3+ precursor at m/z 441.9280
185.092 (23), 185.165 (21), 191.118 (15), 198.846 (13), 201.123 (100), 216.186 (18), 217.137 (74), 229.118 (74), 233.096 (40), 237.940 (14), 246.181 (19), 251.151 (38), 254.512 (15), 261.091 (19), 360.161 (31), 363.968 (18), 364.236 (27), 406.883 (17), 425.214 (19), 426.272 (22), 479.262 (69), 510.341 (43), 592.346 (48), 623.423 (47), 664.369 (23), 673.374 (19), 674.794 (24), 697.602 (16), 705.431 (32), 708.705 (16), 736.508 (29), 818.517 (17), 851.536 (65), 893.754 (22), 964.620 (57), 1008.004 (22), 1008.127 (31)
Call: VEMLDILHILK 0.99
Mods: none
Calculated mass: 1322.7632 Da
Bonds covered: 6 of 10
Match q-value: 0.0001
Protein match: DNA mismatch repair protein MSH3 (MSH3, P25336)
Measured neutral mass: 1322.762 Da
Order not shown by the fragments: V1-E2, H8-K11
Fragment ions: a(2) at 201.12, b(2) at 229.12, b(3) at 360.16, internal-ILH at 364.24, y(7) 2+ at 426.27, internal-DILH at 479.26, y(4) at 510.34, y(5) at 623.42, y(6) at 736.51, y(7) at 851.54, y(8) at 964.62

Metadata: Source organism: Saccharomyces cerevisiae. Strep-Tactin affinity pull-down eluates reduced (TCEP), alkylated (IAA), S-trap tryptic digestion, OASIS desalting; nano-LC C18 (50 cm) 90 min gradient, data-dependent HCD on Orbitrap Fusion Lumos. Experimental condition: material: affinity pull-down eluate. The protease here was trypsin. Which instrument? Orbitrap Fusion Lumos. Multiply charged fragments may be listed at their singly charged m/z, since the data were charge-deconvoluted.